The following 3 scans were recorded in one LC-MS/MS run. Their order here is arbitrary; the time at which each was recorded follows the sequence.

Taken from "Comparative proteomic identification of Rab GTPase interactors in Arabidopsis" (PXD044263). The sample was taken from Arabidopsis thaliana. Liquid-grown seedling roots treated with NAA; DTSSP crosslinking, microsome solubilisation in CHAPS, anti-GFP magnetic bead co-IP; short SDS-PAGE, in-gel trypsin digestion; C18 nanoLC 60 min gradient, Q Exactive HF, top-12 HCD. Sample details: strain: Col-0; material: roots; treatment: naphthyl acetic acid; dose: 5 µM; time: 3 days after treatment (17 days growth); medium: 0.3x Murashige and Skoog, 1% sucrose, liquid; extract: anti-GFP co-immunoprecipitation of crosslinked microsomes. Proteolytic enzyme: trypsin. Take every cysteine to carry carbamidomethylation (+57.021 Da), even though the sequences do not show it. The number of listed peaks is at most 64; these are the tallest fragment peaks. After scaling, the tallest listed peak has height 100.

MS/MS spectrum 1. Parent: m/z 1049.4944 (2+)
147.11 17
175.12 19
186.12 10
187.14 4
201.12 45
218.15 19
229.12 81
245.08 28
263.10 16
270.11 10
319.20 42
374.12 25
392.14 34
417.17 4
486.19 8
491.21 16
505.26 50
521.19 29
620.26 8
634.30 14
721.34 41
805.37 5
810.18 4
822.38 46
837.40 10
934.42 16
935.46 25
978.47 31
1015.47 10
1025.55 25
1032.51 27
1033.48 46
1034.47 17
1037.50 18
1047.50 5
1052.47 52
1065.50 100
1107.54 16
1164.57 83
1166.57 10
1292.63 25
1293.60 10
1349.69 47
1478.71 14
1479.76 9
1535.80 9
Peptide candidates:
- VEFDEEGKVSGVTSEGETAK | 99%
Ions assigned:
147.11 17 y1
175.12 19 ?
186.12 10 internal GK
187.14 4 ?
201.12 45 a2
218.15 19 y2
229.12 81 b2
245.08 28 internal DE
263.10 16 internal FD
270.11 10 ?
319.20 42 y3
374.12 25 ?
392.14 34 internal EFD
417.17 4 ?
486.19 8 ?
491.21 16 b4
505.26 50 y5
521.19 29 internal EFDE
620.26 8 b5
634.30 14 y6
721.34 41 y7
805.37 5 ?
810.18 4 ?
822.38 46 y8
837.40 10 ?
934.42 16 b8
935.46 25 ?
978.47 31 y10
1015.47 10 b9-H2O
1025.55 25 ?
1032.51 27 ?
1033.48 46 b9
1034.47 17 ?
1037.50 18 ?
1047.50 5 y11-H2O
1052.47 52 ?
1065.50 100 y11
1107.54 16 ?
1164.57 83 y12
1166.57 10 ?
1292.63 25 ?
1293.60 10 ?
1349.69 47 y14
1478.71 14 ?
1479.76 9 ?
1535.80 9 ?
tR = 42.2 min

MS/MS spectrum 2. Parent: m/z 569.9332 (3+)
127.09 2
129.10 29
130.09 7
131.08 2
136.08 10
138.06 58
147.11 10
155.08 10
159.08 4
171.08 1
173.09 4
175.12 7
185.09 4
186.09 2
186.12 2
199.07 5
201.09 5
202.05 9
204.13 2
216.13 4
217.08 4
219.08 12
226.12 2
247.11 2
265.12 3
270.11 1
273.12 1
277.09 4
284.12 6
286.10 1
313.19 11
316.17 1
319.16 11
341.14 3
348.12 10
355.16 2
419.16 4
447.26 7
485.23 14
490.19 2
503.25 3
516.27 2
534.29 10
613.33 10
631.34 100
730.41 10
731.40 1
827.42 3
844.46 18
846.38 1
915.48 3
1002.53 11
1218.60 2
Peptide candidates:
- AM(ox)EAASESANVPSKGDK | 99%
Ions assigned:
127.09 2 ?
129.10 29 y1-H2O
130.09 7 y1-NH3
131.08 2 internal AS-CO
136.08 10 ?
138.06 58 ?
147.11 10 y1
155.08 10 b2-CH4SO
159.08 4 internal AS
171.08 1 ?
173.09 4 internal EA-CO
175.12 7 ?
185.09 4 internal PS
186.09 2 internal AN
186.12 2 internal KG
199.07 5 internal SE-H2O
201.09 5 internal EA
202.05 9 ?
204.13 2 ?
216.13 4 internal SK
217.08 4 internal SE
219.08 12 b2
226.12 2 ?
247.11 2 ?
265.12 3 ?
270.11 1 ?
273.12 1 internal SAN
277.09 4 internal M(ox)E
284.12 6 b3-CH4SO
286.10 1 ?
313.19 11 internal PSK
316.17 1 y6²⁺
319.16 11 y3
341.14 3 ?
348.12 10 b3
355.16 2 b4-CH4SO
419.16 4 b4
447.26 7 y4
485.23 14 internal PSKGD
490.19 2 b5
503.25 3 ?
516.27 2 y5-H2O
534.29 10 y5
613.33 10 y6-H2O
631.34 100 y6
730.41 10 y7
731.40 1 ?
827.42 3 y8-NH3
844.46 18 y8
846.38 1 ?
915.48 3 y9
1002.53 11 y10
1218.60 2 y12
tR = 21.0 min

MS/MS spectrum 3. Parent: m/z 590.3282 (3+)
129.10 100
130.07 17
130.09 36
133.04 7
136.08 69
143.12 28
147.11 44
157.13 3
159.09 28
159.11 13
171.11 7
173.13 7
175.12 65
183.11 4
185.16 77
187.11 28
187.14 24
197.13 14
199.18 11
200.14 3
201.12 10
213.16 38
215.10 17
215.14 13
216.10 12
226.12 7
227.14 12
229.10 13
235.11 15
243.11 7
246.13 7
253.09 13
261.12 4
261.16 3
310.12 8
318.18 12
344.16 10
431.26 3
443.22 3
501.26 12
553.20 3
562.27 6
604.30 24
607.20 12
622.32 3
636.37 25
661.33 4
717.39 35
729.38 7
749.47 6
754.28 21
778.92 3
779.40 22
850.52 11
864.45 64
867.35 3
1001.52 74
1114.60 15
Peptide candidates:
- VLVTNQLHFLSQVDR | 99%
Ions assigned:
129.10 100 ?
130.07 17 ?
130.09 36 ?
133.04 7 ?
136.08 69 ?
143.12 28 ?
147.11 44 ?
157.13 3 ?
159.09 28 ?
159.11 13 ?
171.11 7 ?
173.13 7 ?
175.12 65 y1
183.11 4 ?
185.16 77 a2
187.11 28 ?
187.14 24 ?
197.13 14 ?
199.18 11 ?
200.14 3 ?
201.12 10 ?
213.16 38 b2
215.10 17 ?
215.14 13 ?
216.10 12 ?
226.12 7 ?
227.14 12 ?
229.10 13 ?
235.11 15 ?
243.11 7 ?
246.13 7 ?
253.09 13 ?
261.12 4 ?
261.16 3 ?
310.12 8 ?
318.18 12 ?
344.16 10 internal TNQ
431.26 3 ?
443.22 3 internal VTNQ
501.26 12 y8²⁺
553.20 3 ?
562.27 6 ?
604.30 24 y5
607.20 12 ?
622.32 3 ?
636.37 25 ?
661.33 4 ?
717.39 35 y6
729.38 7 y12²⁺
749.47 6 ?
754.28 21 ?
778.92 3 y13²⁺
779.40 22 ?
850.52 11 ?
864.45 64 y7
867.35 3 ?
1001.52 74 y8
1114.60 15 y9
tR = 62.2 min